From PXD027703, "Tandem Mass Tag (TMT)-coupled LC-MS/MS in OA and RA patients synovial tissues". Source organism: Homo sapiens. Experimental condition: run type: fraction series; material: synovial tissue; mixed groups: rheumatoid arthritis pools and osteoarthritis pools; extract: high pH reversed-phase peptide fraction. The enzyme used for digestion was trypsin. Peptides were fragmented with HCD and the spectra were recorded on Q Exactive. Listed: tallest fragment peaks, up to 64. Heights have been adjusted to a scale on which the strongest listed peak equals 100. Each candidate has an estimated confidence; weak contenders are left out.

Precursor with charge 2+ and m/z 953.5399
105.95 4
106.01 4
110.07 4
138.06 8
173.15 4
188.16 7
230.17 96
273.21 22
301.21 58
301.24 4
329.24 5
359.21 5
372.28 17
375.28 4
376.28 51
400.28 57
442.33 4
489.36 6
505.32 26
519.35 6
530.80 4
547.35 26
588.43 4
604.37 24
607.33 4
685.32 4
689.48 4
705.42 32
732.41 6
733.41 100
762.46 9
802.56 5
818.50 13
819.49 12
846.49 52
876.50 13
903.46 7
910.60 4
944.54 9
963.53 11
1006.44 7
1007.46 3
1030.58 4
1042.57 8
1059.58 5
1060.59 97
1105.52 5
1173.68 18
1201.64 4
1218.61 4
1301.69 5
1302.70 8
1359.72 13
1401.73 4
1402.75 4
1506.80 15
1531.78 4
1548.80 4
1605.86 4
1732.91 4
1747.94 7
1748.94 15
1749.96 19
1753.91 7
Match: (tmt)-AVFGELPSGGGTVEK(tmt)
Probability: 99%
Modified residues: a TMT 6/10/11-plex tag on the N-terminus and a TMT 6/10/11-plex tag on K15 | Precursor mass error: +2.1 ppm | Explained intensity: 79% | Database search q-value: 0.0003 | Taxon: Homo sapiens | Measured neutral mass: 1905.065 Da
Peak assignments: 376.28 (y1) | 505.32 (y2) | 762.46 (y5) | 876.50 (y7) | 963.53 (y8) | 1060.59 (y9) | 530.80 (y9^2+) | 1173.68 (y10) | 1359.72 (y12) | 1506.80 (y13) | 1605.86 (y14) | 301.21 (b1) | 400.28 (b2) | 547.35 (b3) | 604.37 (b4) | 733.41 (b5) | 846.49 (b6) | 1030.58 (b8) | 1201.64 (b11) | 1042.57 (y9-H2O) | 273.21 (a1) | 372.28 (a2) | 519.35 (a3) | 705.42 (a5) | 818.50 (a6) | 944.54 (prec-H2O^2+) | 230.17 (whole tag)